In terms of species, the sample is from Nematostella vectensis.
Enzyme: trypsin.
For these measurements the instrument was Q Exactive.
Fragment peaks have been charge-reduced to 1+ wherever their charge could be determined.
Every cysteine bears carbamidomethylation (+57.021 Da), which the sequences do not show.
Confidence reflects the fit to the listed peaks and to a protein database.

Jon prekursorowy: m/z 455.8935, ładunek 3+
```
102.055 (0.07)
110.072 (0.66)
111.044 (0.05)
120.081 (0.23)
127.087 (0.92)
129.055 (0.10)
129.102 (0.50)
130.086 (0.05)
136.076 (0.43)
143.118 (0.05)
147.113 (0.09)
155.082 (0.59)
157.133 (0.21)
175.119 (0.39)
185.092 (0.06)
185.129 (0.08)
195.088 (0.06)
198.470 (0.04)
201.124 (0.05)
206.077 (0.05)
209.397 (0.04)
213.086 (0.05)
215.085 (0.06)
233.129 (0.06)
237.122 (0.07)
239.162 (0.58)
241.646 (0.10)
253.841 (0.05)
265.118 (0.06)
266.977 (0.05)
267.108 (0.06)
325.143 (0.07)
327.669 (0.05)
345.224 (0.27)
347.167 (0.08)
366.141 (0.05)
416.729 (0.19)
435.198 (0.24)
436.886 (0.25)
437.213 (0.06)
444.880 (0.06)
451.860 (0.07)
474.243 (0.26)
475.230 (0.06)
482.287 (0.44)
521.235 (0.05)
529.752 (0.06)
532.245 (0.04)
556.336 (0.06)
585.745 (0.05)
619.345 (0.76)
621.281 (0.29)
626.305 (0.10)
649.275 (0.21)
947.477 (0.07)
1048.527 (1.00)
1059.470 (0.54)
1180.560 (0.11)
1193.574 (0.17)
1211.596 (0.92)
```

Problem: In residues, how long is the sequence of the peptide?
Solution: A total of 12 residues.

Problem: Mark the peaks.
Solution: 175.119: y1 +R, 345.224: y3 +AV, 482.287: y4 +H, 241.646: y4^2+, 619.345: y5 +H, 416.729: y7^2+ +NV, 947.477: y8 +D, 474.243: y8^2+, 1048.527: y9 +T, 1211.596: y10 +Y, 436.886: y11^3+ +P, 155.082: b2 +GP, 233.129: y4-NH3^2+, 1193.574: y10-H2O, 127.087: a2, 237.122: internal YT-CO, 265.118: internal YT, 110.072: imm H, 136.076: imm Y

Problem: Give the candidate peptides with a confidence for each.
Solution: GPYTDNVHHAVR 99%